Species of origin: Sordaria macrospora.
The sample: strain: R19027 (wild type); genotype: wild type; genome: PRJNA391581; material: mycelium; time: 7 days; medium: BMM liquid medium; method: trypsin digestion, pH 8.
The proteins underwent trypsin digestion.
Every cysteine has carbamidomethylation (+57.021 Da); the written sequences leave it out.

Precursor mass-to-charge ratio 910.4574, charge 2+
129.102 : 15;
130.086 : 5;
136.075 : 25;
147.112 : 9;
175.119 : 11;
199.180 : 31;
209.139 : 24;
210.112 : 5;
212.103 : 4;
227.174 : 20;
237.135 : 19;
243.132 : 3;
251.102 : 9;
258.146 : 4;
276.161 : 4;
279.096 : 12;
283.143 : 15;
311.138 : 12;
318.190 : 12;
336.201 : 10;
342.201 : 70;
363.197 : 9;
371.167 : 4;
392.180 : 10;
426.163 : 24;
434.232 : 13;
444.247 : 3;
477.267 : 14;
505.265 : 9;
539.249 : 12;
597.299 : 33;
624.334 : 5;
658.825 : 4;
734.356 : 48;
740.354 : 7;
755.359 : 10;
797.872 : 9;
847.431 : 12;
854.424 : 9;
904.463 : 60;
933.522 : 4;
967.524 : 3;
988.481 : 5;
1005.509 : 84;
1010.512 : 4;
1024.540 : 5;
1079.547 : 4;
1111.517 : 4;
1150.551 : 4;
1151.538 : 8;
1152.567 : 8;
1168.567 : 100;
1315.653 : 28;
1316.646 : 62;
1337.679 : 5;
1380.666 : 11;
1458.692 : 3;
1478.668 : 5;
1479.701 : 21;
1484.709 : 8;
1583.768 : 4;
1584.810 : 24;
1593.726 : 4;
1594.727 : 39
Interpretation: LLDYFYTGLHYASTR
Certainty: near certain
Mods: none
Mass error: +3.4 ppm
Share of listed intensity explained: 65%
Cleavages seen: 13 of 14
From protein: alpha-glucosidase (SMACR_08660, A0A8S8ZKC9)
Residues the ladder does not order: none
Peak assignments:
- 175.119: y1
- 276.161: y2
- 363.197: y3
- 434.232: y4
- 597.299: y5
- 734.356: y6
- 847.431: y7
- 904.463: y8
- 1005.509: y9
- 1168.567: y10
- 1315.653: y11
- 1593.726: y13
- 227.174: b2
- 342.201: b3
- 505.265: b4
- 988.481: y9-17
- 1150.551: y10-18
- 1151.538: y10-17
- 199.180: a2
- 477.267: a4
- 251.102: int(DY-28)
- 279.096: int(DY)
- 283.143: int(YF-28)
- 311.138: int(YF)
- 392.180: int(LDY)
- 426.163: int(DYF)
- 539.249: int(LDYF)
- 136.075: Imm-Y